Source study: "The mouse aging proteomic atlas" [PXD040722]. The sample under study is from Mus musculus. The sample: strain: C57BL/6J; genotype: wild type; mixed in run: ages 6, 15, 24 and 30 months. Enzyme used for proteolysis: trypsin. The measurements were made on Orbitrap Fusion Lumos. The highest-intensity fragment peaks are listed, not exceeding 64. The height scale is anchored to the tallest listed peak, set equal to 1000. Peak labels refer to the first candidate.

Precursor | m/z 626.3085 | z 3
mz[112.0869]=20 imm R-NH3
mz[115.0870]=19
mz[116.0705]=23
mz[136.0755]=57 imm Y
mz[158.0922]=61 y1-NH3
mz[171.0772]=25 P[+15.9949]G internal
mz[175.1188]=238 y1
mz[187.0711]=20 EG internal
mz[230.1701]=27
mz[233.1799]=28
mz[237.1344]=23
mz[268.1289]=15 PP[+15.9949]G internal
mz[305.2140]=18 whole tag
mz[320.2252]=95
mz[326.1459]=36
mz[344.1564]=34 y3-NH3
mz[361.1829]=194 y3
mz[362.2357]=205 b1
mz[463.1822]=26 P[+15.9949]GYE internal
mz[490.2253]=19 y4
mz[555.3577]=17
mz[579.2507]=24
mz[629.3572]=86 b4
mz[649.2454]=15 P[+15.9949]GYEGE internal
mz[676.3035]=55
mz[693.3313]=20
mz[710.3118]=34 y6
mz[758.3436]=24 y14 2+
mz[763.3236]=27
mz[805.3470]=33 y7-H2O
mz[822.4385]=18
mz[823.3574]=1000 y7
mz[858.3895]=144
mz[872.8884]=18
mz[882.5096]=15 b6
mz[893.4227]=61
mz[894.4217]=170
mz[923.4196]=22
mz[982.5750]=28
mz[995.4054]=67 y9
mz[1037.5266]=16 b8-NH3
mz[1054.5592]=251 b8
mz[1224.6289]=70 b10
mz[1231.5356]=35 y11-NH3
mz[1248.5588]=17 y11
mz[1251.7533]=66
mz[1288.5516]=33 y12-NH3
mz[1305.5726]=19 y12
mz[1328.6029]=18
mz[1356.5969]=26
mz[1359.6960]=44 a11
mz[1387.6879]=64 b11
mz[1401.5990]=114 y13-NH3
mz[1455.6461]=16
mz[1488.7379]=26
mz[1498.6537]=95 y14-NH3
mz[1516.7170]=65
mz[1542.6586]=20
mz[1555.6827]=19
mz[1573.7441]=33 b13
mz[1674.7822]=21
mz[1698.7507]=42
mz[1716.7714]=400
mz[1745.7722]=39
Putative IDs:
1. [+304.2071]-GPP[+15.9949]GPRGDP[+15.9949]GYEGER (0.75)
Precursor neutral mass: 1875.904 Da